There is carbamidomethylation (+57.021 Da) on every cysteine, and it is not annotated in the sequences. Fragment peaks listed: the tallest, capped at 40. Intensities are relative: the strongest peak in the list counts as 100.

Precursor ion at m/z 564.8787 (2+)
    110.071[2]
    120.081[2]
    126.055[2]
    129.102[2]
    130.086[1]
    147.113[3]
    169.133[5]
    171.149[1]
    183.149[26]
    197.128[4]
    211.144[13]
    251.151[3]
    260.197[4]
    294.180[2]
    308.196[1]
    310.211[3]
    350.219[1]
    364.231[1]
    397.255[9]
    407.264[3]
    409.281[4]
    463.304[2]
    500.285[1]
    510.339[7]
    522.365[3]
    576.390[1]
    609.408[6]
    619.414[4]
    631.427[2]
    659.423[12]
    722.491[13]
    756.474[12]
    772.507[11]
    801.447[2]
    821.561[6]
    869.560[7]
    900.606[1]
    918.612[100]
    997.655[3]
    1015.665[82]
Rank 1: LPPVLVLHLK
Est. probability: 0.99
Mods: none; Error: -0.2 ppm; Cleavages seen: 9 of 9; Precursor neutral mass: 1127.743 Da; Stretches of unproven order: none
Interpreted peaks:
m/z 110.071: Imm-H
m/z 129.102: y(1)-18
m/z 130.086: y(1)-17
m/z 147.113: y(1)
m/z 169.133: int. PV-28
m/z 183.149: a(2)
m/z 197.128: int. PV
m/z 211.144: b(2)
m/z 251.151: int. LH
m/z 260.197: y(2)
m/z 294.180: int. PPV
m/z 308.196: b(3)
m/z 310.211: int. PVL
m/z 350.219: int. VLH
m/z 364.231: int. LHL
m/z 397.255: y(3)
m/z 407.264: b(4)
m/z 409.281: int. PVLV
m/z 463.304: int. LVLH
m/z 510.339: y(4)
m/z 522.365: int. PVLVL
m/z 609.408: y(5)
m/z 619.414: b(6)
m/z 659.423: int. PVLVLH
m/z 722.491: y(6)
m/z 821.561: y(7)
m/z 869.560: b(8)
m/z 918.612: y(8)
m/z 1015.665: y(9)

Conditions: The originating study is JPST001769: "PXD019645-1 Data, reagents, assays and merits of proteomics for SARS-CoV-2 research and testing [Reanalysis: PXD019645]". Protein cleavage by trypsin. Spectra were acquired on Orbitrap Fusion Lumos.